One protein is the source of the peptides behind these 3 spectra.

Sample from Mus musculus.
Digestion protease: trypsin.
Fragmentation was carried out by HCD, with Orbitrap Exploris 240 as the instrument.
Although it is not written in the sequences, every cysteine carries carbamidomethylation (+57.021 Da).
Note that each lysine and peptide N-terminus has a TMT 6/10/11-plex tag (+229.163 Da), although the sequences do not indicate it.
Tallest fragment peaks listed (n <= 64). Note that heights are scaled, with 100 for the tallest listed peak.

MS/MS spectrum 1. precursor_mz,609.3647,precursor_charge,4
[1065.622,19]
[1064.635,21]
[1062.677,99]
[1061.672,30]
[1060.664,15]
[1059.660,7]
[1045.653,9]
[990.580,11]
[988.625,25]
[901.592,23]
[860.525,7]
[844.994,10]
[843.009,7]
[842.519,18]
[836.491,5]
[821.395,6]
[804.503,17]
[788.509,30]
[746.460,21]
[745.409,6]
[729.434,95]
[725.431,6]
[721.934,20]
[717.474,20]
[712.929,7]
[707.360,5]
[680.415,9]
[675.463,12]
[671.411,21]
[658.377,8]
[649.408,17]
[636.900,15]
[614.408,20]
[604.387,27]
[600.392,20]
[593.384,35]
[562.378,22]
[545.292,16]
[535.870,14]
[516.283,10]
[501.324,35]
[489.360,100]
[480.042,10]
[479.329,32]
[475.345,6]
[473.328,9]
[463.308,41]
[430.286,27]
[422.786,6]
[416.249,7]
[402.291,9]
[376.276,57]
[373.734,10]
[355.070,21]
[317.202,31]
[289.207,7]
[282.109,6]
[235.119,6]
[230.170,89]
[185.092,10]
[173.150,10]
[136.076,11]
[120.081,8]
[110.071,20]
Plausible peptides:
1. KGSLLIDSSTIDPSVSK (very strong)
Identified fragments: 230.170 (cleaved tag) | 373.734 (y5^2+) | 376.276 (y1) | 422.786 (b4^2+) | 463.308 (y2) | 479.329 (b5^2+) | 535.870 (b6^2+) | 562.378 (y3) | 593.384 (b7^2+) | 636.900 (b8^2+) | 649.408 (y4) | 671.411 (b9-H2O^2+) | 680.415 (b9^2+) | 721.934 (b10-H2O^2+) | 729.434 (y5-NH3) | 746.460 (y5) | 844.994 (b12^2+)

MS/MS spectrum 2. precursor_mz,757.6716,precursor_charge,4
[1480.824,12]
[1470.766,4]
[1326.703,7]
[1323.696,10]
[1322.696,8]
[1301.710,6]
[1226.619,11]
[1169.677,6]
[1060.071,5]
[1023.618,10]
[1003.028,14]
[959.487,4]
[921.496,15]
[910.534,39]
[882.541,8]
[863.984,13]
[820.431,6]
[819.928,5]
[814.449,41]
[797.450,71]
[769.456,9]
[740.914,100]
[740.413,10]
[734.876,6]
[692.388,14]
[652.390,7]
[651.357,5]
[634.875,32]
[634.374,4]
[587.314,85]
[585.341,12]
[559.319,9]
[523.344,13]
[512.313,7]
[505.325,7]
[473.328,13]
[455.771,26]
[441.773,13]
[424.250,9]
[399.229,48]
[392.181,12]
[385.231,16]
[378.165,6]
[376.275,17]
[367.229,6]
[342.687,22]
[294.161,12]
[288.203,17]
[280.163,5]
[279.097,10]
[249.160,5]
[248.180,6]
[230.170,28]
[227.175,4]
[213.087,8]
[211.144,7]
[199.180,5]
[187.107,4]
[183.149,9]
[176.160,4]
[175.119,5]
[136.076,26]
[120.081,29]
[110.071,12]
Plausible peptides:
1. HGYPLILYDVFPDVCKEFK (very strong)
Identified fragments: 110.071 (immonium H) | 120.081 (immonium F) | 136.076 (immonium Y) | 183.149 (int. PL-CO) | 199.180 (int. LI-CO) | 211.144 (int. PL) | 213.087 (int. PD) | 227.175 (int. LI) | 230.170 (cleaved tag) | 279.097 (int. YD) | 294.161 (b3^2+) | 342.687 (b4^2+) | 367.229 (b1) | 376.275 (y1) | 378.165 (int. YDV) | 392.181 (int. LYD) | 399.229 (b5^2+) | 424.250 (b2) | 455.771 (b6^2+) | 505.325 (y4^2+) | 512.313 (b7^2+) | 523.344 (y2) | 559.319 (a3) | 585.341 (y5^2+) | 587.314 (b3) | 634.374 (y3-H2O) | 634.875 (y6^2+) | 651.357 (b9^2+) | 652.390 (y3) | 692.388 (y7^2+) | 740.914 (y8^2+) | 769.456 (a5) | 797.450 (b5) | 814.449 (y9^2+) | 863.984 (y10^2+) | 882.541 (a6) | 910.534 (b6) | 921.496 (y11^2+) | 1003.028 (y12^2+) | 1023.618 (b7) | 1169.677 (y5) | 1301.710 (b9) | 1326.703 (b18^2+) | 1480.824 (y8)

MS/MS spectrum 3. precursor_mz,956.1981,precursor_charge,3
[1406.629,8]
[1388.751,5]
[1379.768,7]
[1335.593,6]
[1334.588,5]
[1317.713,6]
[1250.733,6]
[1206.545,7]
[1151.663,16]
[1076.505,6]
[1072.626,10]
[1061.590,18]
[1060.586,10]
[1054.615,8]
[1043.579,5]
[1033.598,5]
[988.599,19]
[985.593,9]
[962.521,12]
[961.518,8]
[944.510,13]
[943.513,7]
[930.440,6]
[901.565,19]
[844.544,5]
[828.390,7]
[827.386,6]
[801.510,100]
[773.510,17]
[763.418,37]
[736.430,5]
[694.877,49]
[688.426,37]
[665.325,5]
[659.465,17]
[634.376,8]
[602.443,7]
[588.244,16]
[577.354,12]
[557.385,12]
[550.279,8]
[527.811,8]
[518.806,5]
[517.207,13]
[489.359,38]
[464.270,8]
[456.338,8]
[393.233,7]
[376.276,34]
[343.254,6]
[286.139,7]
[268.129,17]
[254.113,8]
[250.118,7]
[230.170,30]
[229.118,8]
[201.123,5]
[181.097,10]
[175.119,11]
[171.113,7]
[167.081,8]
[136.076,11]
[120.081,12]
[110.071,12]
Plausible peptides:
1. IITMLPSSMNAVEVYSGANGILK (very strong)
Identified fragments: 136.076 (immonium Y) | 171.113 (int. AV) | 201.123 (int. VE-CO) | 229.118 (int. VE) | 230.170 (cleaved tag) | 343.254 (b1) | 376.276 (y1) | 456.338 (b2) | 489.359 (y2) | 517.207 (int. PSSMN) | 557.385 (b3) | 588.244 (int. PSSMNA) | 602.443 (y3) | 659.465 (y4) | 688.426 (b4) | 773.510 (y5) | 801.510 (b5) | 844.544 (y6) | 901.565 (y7) | 985.593 (b7) | 988.599 (y8) | 1054.615 (b8-H2O) | 1072.626 (b8) | 1151.663 (y9) | 1250.733 (y10) | 1317.713 (b10) | 1379.768 (y11) | 1388.751 (b11)
Probably mixed in: YAIGEPTVPSTLAEEFTYNPFMR (3+), giving 175.119 (y1) | 464.270 (b2) | 550.279 (y4) | 577.354 (b3) | 634.376 (b4) | 763.418 (b5) | 827.386 (y6) | 961.518 (b7) | 1060.586 (b8)

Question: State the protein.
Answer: 3-hydroxyisobutyrate dehydrogenase, mitochondrial (Hibadh, Q99L13).

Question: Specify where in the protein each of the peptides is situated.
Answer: HGYPLILYDVFPDVCKEFK (60-78), IITMLPSSMNAVEVYSGANGILK (98-120), KGSLLIDSSTIDPSVSK (124-140).

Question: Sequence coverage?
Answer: covered=59; length=335 residues; coverage=18%